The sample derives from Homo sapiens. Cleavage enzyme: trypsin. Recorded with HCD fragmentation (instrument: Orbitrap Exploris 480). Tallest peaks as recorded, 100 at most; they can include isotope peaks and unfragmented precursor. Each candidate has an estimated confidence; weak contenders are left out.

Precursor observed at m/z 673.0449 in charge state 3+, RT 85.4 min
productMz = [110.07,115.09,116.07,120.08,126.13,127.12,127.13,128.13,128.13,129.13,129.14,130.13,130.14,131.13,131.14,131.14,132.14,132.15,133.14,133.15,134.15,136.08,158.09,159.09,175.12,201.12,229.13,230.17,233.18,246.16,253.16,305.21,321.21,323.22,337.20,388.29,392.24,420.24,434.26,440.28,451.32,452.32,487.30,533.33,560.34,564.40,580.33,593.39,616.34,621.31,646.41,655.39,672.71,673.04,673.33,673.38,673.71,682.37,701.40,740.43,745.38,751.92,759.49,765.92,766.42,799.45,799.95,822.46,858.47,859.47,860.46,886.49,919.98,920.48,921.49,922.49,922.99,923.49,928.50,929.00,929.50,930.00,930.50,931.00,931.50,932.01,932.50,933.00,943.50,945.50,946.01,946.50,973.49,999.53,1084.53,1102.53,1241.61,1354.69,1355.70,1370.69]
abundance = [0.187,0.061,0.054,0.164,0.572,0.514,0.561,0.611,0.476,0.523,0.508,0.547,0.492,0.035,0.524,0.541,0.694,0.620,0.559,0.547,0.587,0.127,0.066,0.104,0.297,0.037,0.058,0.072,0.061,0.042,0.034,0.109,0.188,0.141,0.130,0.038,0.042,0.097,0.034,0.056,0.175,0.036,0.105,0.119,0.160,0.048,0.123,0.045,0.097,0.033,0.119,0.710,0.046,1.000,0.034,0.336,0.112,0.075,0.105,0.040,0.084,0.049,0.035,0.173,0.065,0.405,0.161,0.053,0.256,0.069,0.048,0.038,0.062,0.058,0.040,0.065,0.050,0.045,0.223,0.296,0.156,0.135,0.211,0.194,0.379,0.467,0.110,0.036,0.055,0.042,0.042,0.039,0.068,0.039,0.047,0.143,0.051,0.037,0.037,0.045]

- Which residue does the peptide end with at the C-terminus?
  Arginine (R)

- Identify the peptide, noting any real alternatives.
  {"(+304.21)-DIILREDLEELQAR": "confident"}

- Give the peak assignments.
  m/z 175.12: y1
m/z 246.16: y2
m/z 487.30: y4
m/z 616.34: y5
m/z 745.38: y6
m/z 858.47: y7
m/z 973.49: y8
m/z 1102.53: y9
m/z 799.45: y13++
m/z 420.24: b1
m/z 533.33: b2
m/z 646.41: b3
m/z 759.49: b4
m/z 580.33: b7++
m/z 701.40: b9++
m/z 765.92: b10++
m/z 822.46: b11++
m/z 886.49: b12++
m/z 158.09: y1-NH3
m/z 229.13: y2-NH3
m/z 1084.53: y9-H2O
m/z 1241.61: y10-NH3
m/z 621.31: y10-NH3++
m/z 1354.69: y11-NH3
m/z 392.24: a1
m/z 673.04: precursor+++
m/z 305.21: whole tag
m/z 126.13: reporter
m/z 127.12: reporter
m/z 127.13: reporter
m/z 128.13: reporter
m/z 128.13: reporter
m/z 129.13: reporter
m/z 129.14: reporter
m/z 130.13: reporter
m/z 130.14: reporter
m/z 131.13: reporter
m/z 131.14: reporter
m/z 131.14: reporter
m/z 132.14: reporter
m/z 132.15: reporter
m/z 133.14: reporter
m/z 133.15: reporter
m/z 134.15: reporter
m/z 673.38: precursor+++ 13C
m/z 673.71: precursor+++ 13C2
m/z 766.42: b10++ 13C
m/z 799.95: y13++ 13C
m/z 859.47: y7 13C
m/z 860.46: y7 13C2
m/z 1355.70: y11-NH3 13C

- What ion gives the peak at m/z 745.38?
  The peak at m/z 745.38 is y6: the last 6 residues (EELQAR), charge 1+.

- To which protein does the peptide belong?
  NADH-cytochrome b5 reductase 1 (CYB5R1, Q9UHQ9), residues 219 to 232.

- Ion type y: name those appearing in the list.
  y1, y2, y4, y5, y6, y7, y8, y9 and y13.

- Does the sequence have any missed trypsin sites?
  Missed cleavages: 1; C-terminal to R5.